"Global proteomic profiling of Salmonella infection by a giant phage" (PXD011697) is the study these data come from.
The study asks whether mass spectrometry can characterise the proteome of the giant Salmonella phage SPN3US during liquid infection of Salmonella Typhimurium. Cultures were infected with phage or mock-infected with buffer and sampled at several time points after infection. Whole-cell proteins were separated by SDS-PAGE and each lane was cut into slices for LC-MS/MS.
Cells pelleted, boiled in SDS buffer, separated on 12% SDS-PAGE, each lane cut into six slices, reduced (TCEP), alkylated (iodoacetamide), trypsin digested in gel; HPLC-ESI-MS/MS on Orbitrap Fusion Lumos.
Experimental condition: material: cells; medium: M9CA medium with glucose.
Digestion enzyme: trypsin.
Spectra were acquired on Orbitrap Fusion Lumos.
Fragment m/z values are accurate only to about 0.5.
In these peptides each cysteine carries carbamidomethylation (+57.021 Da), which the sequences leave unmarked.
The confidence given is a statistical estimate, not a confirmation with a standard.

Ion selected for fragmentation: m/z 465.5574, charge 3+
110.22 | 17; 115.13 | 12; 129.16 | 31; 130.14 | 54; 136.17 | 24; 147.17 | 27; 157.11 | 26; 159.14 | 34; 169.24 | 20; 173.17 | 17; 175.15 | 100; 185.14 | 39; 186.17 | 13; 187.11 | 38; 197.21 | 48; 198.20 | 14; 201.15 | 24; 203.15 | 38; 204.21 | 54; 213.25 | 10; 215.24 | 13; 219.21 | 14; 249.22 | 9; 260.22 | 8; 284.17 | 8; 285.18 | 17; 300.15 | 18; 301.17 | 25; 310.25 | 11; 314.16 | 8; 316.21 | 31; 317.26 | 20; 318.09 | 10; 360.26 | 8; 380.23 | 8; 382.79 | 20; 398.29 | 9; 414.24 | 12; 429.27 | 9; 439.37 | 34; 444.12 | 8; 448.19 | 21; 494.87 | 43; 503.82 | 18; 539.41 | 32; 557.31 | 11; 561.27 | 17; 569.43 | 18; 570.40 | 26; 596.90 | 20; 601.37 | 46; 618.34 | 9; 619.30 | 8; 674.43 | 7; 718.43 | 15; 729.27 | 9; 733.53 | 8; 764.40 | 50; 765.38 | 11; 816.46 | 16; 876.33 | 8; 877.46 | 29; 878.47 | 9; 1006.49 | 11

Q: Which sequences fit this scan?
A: DSDAELYHFIGK - 99%

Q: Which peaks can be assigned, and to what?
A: immonium H (110.22), y1-H2O (129.16), y1-NH3 (130.14), immonium Y (136.17), y1 (147.17), y3++ (159.14), a2 (175.15), y2-NH3 (187.11), b2 (203.15), y2 (204.21), b3-H2O or y3-NH3 (300.15), b6++ (316.21), y3 (317.26), y6++ (382.79), y7++ (439.37), y8++ (503.82), y9++ (539.41), y5 (601.37), y6 (764.40), y6 isotope (765.38), y7 (877.46), y7 isotope (878.47), y8 (1006.49)

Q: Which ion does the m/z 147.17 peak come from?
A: The identity of the m/z 147.17 peak is y1: the last residue (K), charge 1+.

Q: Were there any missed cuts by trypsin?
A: Zero.

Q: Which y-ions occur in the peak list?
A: y1, y2, y3, y5, y6, y7, y8 and y9.